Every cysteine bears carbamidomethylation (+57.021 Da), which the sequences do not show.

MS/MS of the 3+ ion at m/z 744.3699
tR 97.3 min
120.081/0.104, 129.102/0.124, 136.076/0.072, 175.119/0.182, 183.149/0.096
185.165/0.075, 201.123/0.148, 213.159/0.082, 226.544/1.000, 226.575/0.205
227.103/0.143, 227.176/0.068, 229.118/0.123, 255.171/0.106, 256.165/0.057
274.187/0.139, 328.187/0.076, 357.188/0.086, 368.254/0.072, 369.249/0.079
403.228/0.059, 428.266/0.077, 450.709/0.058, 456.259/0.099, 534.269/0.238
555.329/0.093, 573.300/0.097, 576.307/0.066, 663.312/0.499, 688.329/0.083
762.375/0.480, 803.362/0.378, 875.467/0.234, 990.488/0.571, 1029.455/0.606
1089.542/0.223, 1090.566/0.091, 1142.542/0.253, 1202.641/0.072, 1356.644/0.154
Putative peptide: KVDMVDDPELVDLVEMEVR - 99%
Chemical formula: C95H159N23O34S2 | Theoretical neutral mass: 2230.0861 Da | Precursor mass error: +0.8 ppm | Backbone bonds with an ion: 14 of 18 | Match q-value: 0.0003 | From protein: Elongation factor Tu (tuf, A0ABX5QRM1) | Location: 137-155 | Protein's organism: Fervidobacterium changbaicum | Precursor neutral mass: 2230.088 Da | Termini: one end was not made by the enzyme
Ion assignments: y1 at 175.119; int. LV-CO at 185.165; int. DL-CO at 201.123; int. LV at 213.159; int. PE at 227.103; int. DL at 229.118; y2 at 274.187; int. LVD at 328.187; y3 at 403.228; b8 2+ at 450.709; y4 at 534.269; b5 at 573.300; y5 at 663.312; b6 at 688.329; y6 at 762.375; b7 at 803.362; y7 at 875.467; y8 at 990.488; b9 at 1029.455; y9 at 1089.542; b10 at 1142.542; y10 at 1202.641; b12 at 1356.644

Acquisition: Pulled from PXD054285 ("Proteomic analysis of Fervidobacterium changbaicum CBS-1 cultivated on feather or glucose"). Source organism: Fervidobacterium changbaicum. Conditions of this sample: strain: CBS-1; genome: CP026721. The protease used was trypsin. Instrument | Orbitrap Exploris 480.